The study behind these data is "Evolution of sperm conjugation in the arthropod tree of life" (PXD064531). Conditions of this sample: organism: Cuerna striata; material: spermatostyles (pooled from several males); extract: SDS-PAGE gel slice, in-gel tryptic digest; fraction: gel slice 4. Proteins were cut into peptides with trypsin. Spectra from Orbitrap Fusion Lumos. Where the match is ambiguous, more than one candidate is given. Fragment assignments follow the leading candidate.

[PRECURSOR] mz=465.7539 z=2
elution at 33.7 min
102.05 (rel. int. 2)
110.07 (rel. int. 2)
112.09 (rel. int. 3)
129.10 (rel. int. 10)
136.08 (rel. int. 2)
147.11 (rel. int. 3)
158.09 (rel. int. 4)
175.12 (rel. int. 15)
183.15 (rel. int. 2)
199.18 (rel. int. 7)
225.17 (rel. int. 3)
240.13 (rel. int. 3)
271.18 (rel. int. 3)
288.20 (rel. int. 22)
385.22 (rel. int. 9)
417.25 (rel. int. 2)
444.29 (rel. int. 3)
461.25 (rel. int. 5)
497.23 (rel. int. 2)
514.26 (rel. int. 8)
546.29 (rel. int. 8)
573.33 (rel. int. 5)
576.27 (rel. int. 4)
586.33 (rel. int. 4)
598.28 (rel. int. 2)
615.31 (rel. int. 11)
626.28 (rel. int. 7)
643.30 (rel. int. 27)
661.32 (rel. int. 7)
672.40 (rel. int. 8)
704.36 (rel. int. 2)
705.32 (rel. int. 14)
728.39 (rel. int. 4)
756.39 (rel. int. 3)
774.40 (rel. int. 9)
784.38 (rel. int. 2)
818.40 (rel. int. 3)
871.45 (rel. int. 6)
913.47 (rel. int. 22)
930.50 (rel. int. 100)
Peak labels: 102.05 imm. E | 112.09 imm. R-NH3 | 158.09 y1-NH3+ | 175.12 y1+ | 271.18 y2-NH3+ | 288.20 y2+ | 385.22 b3+ | 417.25 y3+ | 497.23 b4-NH3+ | 514.26 b4+ | 546.29 y4+ | 615.31 a5+ | 626.28 b5-NH3+ | 643.30 b5+ | 661.32 y5+ | 728.39 a6+ | 756.39 b6+ | 774.40 y6+ | 930.50 precursor+
Suggested sequence: RIDEEIR, 99%
Modifications: none; Calculated mass: 929.4930 Da; Intensity explained: 68%; Backbone bonds with an ion: 6 of 6; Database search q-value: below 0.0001; Order not fixed by the main ion series: none